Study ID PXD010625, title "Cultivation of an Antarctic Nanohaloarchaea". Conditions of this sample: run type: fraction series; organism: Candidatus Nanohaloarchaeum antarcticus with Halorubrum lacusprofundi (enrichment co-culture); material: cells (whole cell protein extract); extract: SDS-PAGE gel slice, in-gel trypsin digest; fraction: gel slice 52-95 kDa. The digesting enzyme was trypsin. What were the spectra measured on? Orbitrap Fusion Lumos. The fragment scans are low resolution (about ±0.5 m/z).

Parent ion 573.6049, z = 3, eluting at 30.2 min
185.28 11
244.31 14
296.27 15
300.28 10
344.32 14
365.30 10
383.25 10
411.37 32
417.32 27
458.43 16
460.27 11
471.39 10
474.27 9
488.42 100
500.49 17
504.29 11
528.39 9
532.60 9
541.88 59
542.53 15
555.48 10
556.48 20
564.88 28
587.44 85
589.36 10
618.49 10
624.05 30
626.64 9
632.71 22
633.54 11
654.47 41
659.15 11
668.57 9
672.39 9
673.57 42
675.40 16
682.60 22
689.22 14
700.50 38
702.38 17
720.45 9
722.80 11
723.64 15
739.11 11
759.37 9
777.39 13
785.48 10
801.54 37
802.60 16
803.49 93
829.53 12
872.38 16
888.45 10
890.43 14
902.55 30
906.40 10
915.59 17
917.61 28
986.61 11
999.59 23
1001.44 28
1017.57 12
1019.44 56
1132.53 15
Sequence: IADLC(cam)DDSELVAQNR - 0.99
Formula: C69H115N21O28S; Precursor error: -0.7 ppm; Backbone bonds with an ion: 7 of 14; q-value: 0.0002; Order not fixed by the main ion series: I1-A2, L4-S8, Q13-R15
Peak labels:
185.28 11 b2
244.31 14 ?
296.27 15 ?
300.28 10 b3
344.32 14 ?
365.30 10 ?
383.25 10 ?
411.37 32 ?
417.32 27 y3
458.43 16 ?
460.27 11 ?
471.39 10 ?
474.27 9 ?
488.42 100 y4
500.49 17 ?
504.29 11 ?
528.39 9 ?
532.60 9 ?
541.88 59 ?
542.53 15 ?
555.48 10 ?
556.48 20 ?
564.88 28 ?
587.44 85 y5
589.36 10 ?
618.49 10 ?
624.05 30 ?
626.64 9 ?
632.71 22 ?
633.54 11 ?
654.47 41 ?
659.15 11 ?
668.57 9 ?
672.39 9 ?
673.57 42 ?
675.40 16 ?
682.60 22 ?
689.22 14 ?
700.50 38 y6
702.38 17 ?
720.45 9 ?
722.80 11 ?
723.64 15 ?
739.11 11 ?
759.37 9 ?
777.39 13 ?
785.48 10 ?
801.54 37 ?
802.60 16 ?
803.49 93 y14++ or b7
829.53 12 y7
872.38 16 ?
888.45 10 ?
890.43 14 b8
902.55 30 ?
906.40 10 ?
915.59 17 ?
917.61 28 ?
986.61 11 ?
999.59 23 ?
1001.44 28 b9-H2O
1017.57 12 ?
1019.44 56 b9
1132.53 15 b10